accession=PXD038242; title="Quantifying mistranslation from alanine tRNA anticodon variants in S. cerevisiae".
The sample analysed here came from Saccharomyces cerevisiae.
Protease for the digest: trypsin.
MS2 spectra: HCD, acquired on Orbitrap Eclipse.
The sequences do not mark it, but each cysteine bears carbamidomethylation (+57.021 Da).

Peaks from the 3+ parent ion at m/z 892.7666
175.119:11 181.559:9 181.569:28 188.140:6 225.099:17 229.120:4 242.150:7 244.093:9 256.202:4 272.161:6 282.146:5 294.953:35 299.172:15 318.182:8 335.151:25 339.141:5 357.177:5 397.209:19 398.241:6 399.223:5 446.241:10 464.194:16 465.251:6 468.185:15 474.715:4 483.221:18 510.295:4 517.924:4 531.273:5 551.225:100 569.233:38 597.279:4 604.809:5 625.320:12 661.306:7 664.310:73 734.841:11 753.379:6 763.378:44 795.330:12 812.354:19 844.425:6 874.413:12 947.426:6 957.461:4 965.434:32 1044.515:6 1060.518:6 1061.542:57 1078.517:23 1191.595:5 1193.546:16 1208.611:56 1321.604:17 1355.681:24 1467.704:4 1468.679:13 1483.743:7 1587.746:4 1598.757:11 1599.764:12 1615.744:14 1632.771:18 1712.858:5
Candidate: SHNETPEK[Acetyl]LDQFFK[Acetyl]QVLSECR
Estimated confidence: 0.90
Also possible: none found
Calculated monoisotopic mass: 2675.2650 Da | Explained intensity: 84% | Backbone bonds with an ion: 17 of 20 | Source protein: AP-3 complex subunit delta (APL5, Q08951) | Protein positions: 36-56 | Species: Saccharomyces cerevisiae
Assignments:
175.119 11 y1+
181.559 9 ?
181.569 28 ?
188.140 6 ?
225.099 17 b2+
229.120 4 LD internal
242.150 7 ?
244.093 9 NE internal
256.202 4 ?
272.161 6 ?
282.146 5 ?
294.953 35 ?
299.172 15 K[Acetyl]Q internal
318.182 8 FK[Acetyl] internal
335.151 25 y2+
339.141 5 b3+
357.177 5 LDQ internal
397.209 19 PEK[Acetyl] internal
398.241 6 K[Acetyl]QV internal
399.223 5 K[Acetyl]LD internal
446.241 10 FK[Acetyl]Q internal
464.194 16 y3+
465.251 6 FFK[Acetyl] internal
468.185 15 b4+
474.715 4 ?
483.221 18 b8++
510.295 4 PEK[Acetyl]L internal
517.924 4 ?
531.273 5 y8++
551.225 100 y4+
569.233 38 b5+
597.279 4 b10++
604.809 5 y9++
625.320 12 PEK[Acetyl]LD internal
661.306 7 b11++
664.310 73 y5+
734.841 11 b12++
753.379 6 PEK[Acetyl]LDQ internal
763.378 44 y6+
795.330 12 b7+
812.354 19 ?
844.425 6 ?
874.413 12 y7-NH3+
947.426 6 b8-H2O+
957.461 4 b15++
965.434 32 b8+
1044.515 6 y8-NH3+
1060.518 6 b9-H2O+
1061.542 57 y8+
1078.517 23 b9+
1191.595 5 y9-NH3+
1193.546 16 b10+
1208.611 56 y9+
1321.604 17 b11+
1355.681 24 y10+
1467.704 4 ?
1468.679 13 b12+
1483.743 7 y11+
1587.746 4 a13+
1598.757 11 y12+
1599.764 12 y12+ isotope
1615.744 14 b13+
1632.771 18 ?
1712.858 5 ?